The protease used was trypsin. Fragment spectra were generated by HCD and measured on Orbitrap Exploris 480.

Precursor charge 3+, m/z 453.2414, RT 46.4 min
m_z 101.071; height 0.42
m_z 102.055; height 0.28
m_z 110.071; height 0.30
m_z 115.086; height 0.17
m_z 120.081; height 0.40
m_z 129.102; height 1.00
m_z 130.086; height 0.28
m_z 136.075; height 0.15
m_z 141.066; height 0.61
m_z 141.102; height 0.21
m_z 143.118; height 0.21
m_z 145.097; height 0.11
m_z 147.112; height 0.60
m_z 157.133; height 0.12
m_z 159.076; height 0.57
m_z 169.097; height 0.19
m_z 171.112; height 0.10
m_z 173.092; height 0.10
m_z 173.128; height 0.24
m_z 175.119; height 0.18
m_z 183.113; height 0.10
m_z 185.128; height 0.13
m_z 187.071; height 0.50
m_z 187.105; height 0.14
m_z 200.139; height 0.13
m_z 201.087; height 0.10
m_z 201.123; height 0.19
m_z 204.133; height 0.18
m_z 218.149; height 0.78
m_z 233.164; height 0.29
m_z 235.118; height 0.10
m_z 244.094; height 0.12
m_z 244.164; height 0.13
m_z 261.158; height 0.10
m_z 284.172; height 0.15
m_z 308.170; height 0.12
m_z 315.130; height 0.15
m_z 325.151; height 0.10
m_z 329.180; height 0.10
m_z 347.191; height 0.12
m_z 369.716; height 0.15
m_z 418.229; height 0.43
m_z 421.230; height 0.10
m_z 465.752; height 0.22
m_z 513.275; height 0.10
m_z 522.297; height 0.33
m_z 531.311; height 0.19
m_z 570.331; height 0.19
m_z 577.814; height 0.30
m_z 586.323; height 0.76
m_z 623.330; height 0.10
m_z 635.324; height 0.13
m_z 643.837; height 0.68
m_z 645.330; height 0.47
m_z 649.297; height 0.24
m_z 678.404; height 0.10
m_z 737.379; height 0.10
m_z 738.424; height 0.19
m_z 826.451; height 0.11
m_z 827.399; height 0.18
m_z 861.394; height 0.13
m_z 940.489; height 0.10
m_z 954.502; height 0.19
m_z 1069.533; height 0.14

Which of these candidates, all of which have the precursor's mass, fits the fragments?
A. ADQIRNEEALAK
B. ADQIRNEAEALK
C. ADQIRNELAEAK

Answer: C, ADQIRNELAEAK. Series b and y, matched ions: 10 for A, 9 for B and 13 for C.

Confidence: 99%
Fragment annotation: 101.07 imm. Q, 102.06 imm. E, 129.10 y1-H2O, 130.09 y1-NH3, 147.11 y1, 157.13 internal LA-CO, 159.08 a2, 173.09 internal AE-CO, 185.13 internal LA, 187.07 b2, 200.14 y2-H2O, 201.09 internal AE, 201.12 y2-NH3, 218.15 y2, 244.09 internal DQ, 315.13 b3, 329.18 y3-H2O, 347.19 y3, 418.23 y4, 465.75 y8^2, 513.28 internal DQIR, 522.30 y9^2, 531.31 y5, 577.81 y10-NH3^2, 586.32 y10^2, 635.32 y11-NH3^2, 643.84 y11^2, 827.40 b7, 940.49 b8